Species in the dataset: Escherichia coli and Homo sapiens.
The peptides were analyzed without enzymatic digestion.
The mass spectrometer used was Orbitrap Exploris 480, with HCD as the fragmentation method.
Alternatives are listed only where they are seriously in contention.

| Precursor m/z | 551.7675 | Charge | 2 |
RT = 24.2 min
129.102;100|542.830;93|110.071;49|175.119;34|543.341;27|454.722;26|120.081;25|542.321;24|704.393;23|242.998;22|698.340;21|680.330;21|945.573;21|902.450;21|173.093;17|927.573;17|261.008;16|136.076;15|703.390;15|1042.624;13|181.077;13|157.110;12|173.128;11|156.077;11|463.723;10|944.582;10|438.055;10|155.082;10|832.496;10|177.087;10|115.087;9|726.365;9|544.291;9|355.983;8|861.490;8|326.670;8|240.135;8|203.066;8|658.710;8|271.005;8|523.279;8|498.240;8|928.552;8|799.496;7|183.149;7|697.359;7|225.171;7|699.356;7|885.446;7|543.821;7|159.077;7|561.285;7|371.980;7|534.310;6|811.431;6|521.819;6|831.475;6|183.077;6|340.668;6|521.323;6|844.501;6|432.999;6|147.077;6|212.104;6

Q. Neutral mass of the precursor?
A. 1101.520 Da. Working: subtract the proton mass 1.00728 from the m/z, then multiply by 2.

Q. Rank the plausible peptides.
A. EAGFRHIDSA (prob. 99%)

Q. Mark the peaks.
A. 110.071 is immonium H | 120.081 is immonium F | 159.077 is y(2)-H2O | 173.093 is a(2) | 177.087 is y(2) | 183.077 is b(2)-H2O | 340.668 is b(6)-H2O++ | 454.722 is b(8)-H2O++ | 463.723 is b(8)++ | 498.240 is b(9)-H2O++ | 561.285 is b(5) | 680.330 is b(6)-H2O | 698.340 is b(6) | 811.431 is b(7) | 902.450 is y(8)

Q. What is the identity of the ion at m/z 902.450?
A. For m/z 902.450, the assignment is y(8): the last 8 residues (GFRHIDSA), charge 1+.

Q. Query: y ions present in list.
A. y2 and y8.

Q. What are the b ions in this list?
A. b5, b6, b7 and b8.